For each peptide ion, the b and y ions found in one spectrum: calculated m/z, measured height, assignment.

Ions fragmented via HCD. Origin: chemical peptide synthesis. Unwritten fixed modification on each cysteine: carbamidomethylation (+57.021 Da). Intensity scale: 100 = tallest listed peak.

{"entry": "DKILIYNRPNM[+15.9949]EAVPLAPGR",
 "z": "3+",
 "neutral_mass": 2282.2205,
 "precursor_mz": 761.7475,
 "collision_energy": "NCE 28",
 "data": [[1267.646, 0.6, "y12"], [1020.557, 40.7, "y18++"], [1016.589, 1.5, "b8"], [978.025, 0.6, "b17++"], [964.015, 100.0, "y17++"], [909.515, 1.7, "y9"], [907.473, 68.6, "y16++"], [850.930, 73.6, "y15++"], [837.438, 11.3, "b14++"], [787.903, 9.4, "b13++"], [780.473, 3.7, "y8"], [769.399, 16.7, "y14++"], [752.385, 6.3, "b12++"], [746.445, 2.7, "b6"], [712.377, 5.4, "y13++"], [709.436, 4.5, "y7"], [687.864, 1.4, "b11++"], [634.327, 2.4, "y12++"], [614.346, 0.5, "b10++"], [610.367, 42.6, "y6"], [583.381, 14.1, "b5"], [513.314, 2.0, "y5"], [508.798, 1.0, "b8++"], [470.297, 25.8, "b4"], [400.230, 3.7, "y4"], [357.213, 43.5, "b3"], [355.221, 0.8, "y7++"], [329.193, 1.6, "y3"], [305.687, 11.0, "y6++"], [244.129, 41.7, "b2"], [175.119, 3.6, "y1"]]}

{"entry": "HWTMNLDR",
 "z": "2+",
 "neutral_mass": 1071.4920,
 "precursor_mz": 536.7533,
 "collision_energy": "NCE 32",
 "data": [[935.440, 96.3, "y7"], [898.388, 5.0, "b7"], [749.361, 100.0, "y6"], [648.313, 21.4, "y5"], [556.234, 4.1, "b4"], [517.273, 5.6, "y4"], [425.193, 4.5, "b3"], [403.230, 5.6, "y3"], [324.146, 48.4, "b2"], [259.140, 2.5, "y4++"], [175.119, 47.0, "y1"]]}

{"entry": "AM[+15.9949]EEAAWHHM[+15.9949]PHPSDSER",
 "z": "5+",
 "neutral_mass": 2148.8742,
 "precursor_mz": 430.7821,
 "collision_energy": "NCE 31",
 "data": [[924.417, 30.4, "y8"], [690.305, 84.8, "y6"], [673.289, 30.3, "y11++"], [604.759, 34.2, "y10++"], [593.253, 51.6, "y5"], [558.579, 16.2, "y14+++"], [548.202, 9.4, "b5"], [536.230, 13.8, "y9++"], [534.900, 35.0, "y13+++"], [511.221, 36.2, "y12+++"], [506.221, 38.4, "y4"], [477.165, 34.9, "b4"], [462.712, 7.8, "y8++"], [449.195, 48.6, "y11+++"], [414.186, 12.3, "y7++"], [403.509, 5.1, "y10+++"], [391.194, 50.0, "y3"], [348.122, 32.2, "b3"], [345.656, 100.0, "y6++"], [304.162, 20.3, "y2"], [219.080, 38.0, "b2"], [196.100, 4.8, "y3++"], [175.119, 36.5, "y1"]]}

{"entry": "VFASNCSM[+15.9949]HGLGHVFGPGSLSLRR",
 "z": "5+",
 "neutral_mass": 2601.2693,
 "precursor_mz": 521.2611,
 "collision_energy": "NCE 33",
 "data": [[845.468, 14.5, "y16++"], [786.051, 5.8, "y22+++"], [776.939, 20.4, "y15++"], [762.372, 19.1, "y21+++"], [748.428, 6.0, "y14++"], [733.362, 13.6, "y20+++"], [695.347, 24.5, "y19+++"], [691.886, 19.0, "y13++"], [663.375, 5.9, "y12++"], [642.004, 16.5, "y18+++"], [612.993, 5.7, "y17+++"], [594.846, 39.5, "y11++"], [563.981, 25.6, "y16+++"], [545.312, 100.0, "y10++"], [531.336, 2.0, "y4"], [518.295, 10.2, "y15+++"], [499.288, 2.8, "y14+++"], [471.778, 31.2, "y9++"], [461.593, 8.5, "y13+++"], [443.267, 18.2, "y8++"], [442.586, 10.8, "y12+++"], [318.181, 4.7, "b3"], [247.144, 33.0, "b2"], [175.119, 13.8, "y1"]]}

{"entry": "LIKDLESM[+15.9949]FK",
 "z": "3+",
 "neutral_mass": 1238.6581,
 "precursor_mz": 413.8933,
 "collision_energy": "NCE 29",
 "data": [[1013.497, 6.9, "y8"], [885.402, 93.2, "y7"], [770.375, 24.5, "y6"], [657.291, 29.4, "y5"], [583.381, 10.6, "b5"], [563.794, 25.0, "y9++"], [528.249, 80.4, "y4"], [507.252, 100.0, "y8++"], [470.297, 21.9, "b4"], [441.217, 14.8, "y3"], [355.270, 1.6, "b3"], [294.181, 40.6, "y2"], [264.628, 1.8, "y4++"], [235.652, 3.7, "b4++"], [227.175, 10.6, "b2"], [147.113, 19.3, "y1"]]}

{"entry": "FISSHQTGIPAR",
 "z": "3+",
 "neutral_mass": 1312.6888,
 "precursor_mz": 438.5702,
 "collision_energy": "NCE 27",
 "data": [[971.495, 0.3, "b9"], [879.480, 1.8, "y8"], [858.410, 4.8, "b8"], [742.421, 23.5, "y7"], [614.362, 26.0, "y6"], [583.817, 25.3, "y11++"], [527.275, 100.0, "y10++"], [513.314, 15.0, "y5"], [483.759, 7.4, "y9++"], [456.293, 2.2, "y4"], [440.243, 33.5, "y8++"], [371.714, 0.3, "y7++"], [350.674, 0.4, "b6++"], [343.209, 30.7, "y3"], [261.160, 8.3, "b2"], [246.156, 1.6, "y2"], [175.119, 4.9, "y1"], [172.108, 4.6, "y3++"]]}

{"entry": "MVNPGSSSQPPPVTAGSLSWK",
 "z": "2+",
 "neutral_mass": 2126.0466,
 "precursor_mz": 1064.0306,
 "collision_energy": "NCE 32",
 "data": [[1782.902, 2.0, "y18"], [1685.849, 1.1, "y17"], [1628.828, 1.4, "y16"], [1541.796, 2.8, "y15"], [1454.764, 3.3, "y14"], [1367.732, 0.9, "y13"], [1239.673, 100.0, "y12"], [1142.620, 23.8, "y11"], [1045.568, 10.8, "y10"], [948.976, 0.6, "y19++"], [948.515, 0.7, "y9"], [891.955, 7.9, "y18++"], [888.388, 6.0, "b9"], [849.446, 9.5, "y8"], [760.329, 2.5, "b8"], [748.399, 6.4, "y7"], [677.362, 8.6, "y6"], [673.297, 2.2, "b7"], [620.340, 8.8, "y5"], [586.265, 2.4, "b6"], [571.814, 2.9, "y11++"], [533.308, 1.8, "y4"], [523.287, 0.9, "y10++"], [499.233, 1.9, "b5"], [442.212, 0.3, "b4"], [420.224, 5.4, "y3"], [345.159, 8.7, "b3"], [333.192, 4.4, "y2"], [231.116, 5.1, "b2"], [147.113, 1.6, "y1"]]}

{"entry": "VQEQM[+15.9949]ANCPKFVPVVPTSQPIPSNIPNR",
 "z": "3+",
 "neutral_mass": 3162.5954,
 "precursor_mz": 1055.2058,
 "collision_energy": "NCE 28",
 "data": [[1743.856, 17.1, "b15"], [1715.944, 8.5, "y16"], [1644.787, 5.3, "b14"], [1519.823, 4.0, "y14"], [1468.741, 1.5, "y26++"], [1448.666, 23.5, "b12"], [1420.754, 64.5, "y13"], [1349.598, 3.5, "b11"], [1340.191, 1.4, "y24++"], [1323.702, 5.4, "y12"], [1266.673, 1.1, "y23++"], [1222.654, 10.1, "y11"], [1135.622, 7.9, "y10"], [1094.118, 2.2, "y20++"], [1079.027, 2.0, "b19++"], [1007.563, 100.0, "y9"], [977.382, 8.7, "b8"], [910.510, 4.2, "y8"], [872.431, 13.8, "b15++"], [858.476, 10.8, "y16++"], [822.897, 12.5, "b14++"], [797.426, 60.1, "y7"], [773.363, 6.8, "b13++"], [760.415, 8.9, "y14++"], [724.837, 12.4, "b12++"], [710.881, 59.3, "y13++"], [703.308, 2.9, "b6"], [700.374, 2.5, "y6"], [675.302, 7.3, "b11++"], [632.271, 3.0, "b5"], [613.342, 1.5, "y5"], [601.768, 0.7, "b10++"], [568.315, 0.8, "y10++"], [504.285, 4.8, "y9++"], [499.299, 3.1, "y4"], [485.235, 2.5, "b4"], [399.217, 7.6, "y7++"], [386.215, 22.2, "y3"], [357.177, 3.7, "b3"], [289.162, 0.9, "y2"], [228.134, 11.3, "b2"], [175.119, 2.1, "y1"]]}